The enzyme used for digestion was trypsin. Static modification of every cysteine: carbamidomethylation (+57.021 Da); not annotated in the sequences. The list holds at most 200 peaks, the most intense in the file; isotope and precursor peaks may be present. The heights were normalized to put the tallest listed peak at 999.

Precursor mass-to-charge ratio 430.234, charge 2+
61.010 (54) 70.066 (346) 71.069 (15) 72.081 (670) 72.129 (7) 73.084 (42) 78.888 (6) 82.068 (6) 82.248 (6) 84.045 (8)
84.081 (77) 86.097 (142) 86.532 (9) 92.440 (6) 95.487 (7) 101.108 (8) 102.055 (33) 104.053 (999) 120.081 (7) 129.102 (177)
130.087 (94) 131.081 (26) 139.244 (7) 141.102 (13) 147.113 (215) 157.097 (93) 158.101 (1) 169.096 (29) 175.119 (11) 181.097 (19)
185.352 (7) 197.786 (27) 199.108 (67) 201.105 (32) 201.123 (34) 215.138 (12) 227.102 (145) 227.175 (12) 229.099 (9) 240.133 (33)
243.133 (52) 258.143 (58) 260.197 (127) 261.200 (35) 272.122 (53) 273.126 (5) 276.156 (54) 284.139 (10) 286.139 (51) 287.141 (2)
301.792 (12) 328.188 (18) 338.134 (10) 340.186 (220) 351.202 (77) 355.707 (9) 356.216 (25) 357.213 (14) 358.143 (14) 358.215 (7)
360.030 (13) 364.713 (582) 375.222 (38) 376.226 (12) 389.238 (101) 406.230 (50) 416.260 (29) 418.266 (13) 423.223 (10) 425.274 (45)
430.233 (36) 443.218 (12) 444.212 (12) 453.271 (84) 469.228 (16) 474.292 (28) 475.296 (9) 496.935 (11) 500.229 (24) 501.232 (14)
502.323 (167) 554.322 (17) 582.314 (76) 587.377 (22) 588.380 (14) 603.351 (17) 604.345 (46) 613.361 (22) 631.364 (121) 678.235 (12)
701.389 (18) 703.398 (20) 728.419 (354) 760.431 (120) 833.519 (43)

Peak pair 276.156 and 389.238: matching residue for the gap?
The two peaks differ by 113.082; this matches leucine or isoleucine (L/I), residue mass 113.084.

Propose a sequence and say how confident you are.
MPELLEK
P(correct): 0.99

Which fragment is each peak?
70.07 (imm P), 71.07 (imm P M+1), 84.05 (imm E-H2O), 84.08 (imm K-NH3), 86.10 (imm L/I), 101.11 (imm K), 102.06 (imm E), 104.05 (imm M), 129.10 (y1-H2O), 130.09 (y1-NH3), 147.11 (y1), 199.11 (int PE-CO), 201.11 (a2), 215.14 (int EL-CO), 227.10 (int PE), 227.18 (int LL), 229.10 (b2), 243.13 (int EL), 258.14 (y2-H2O), 276.16 (y2), 340.19 (int PEL), 355.71 (y6-H2O²⁺), 356.22 (int ELL), 358.14 (b3), 364.71 (y6²⁺), 389.24 (y3), 430.23 (parent²⁺), 453.27 (int PELL), 502.32 (y4), 582.31 (int PELLE), 613.36 (y5-H2O), 631.36 (y5), 728.42 (y6)

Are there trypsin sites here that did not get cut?
None present.

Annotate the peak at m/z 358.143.
The ion at m/z 358.143 is b3, corresponding to the first 3 residues (MPE), charge 1+.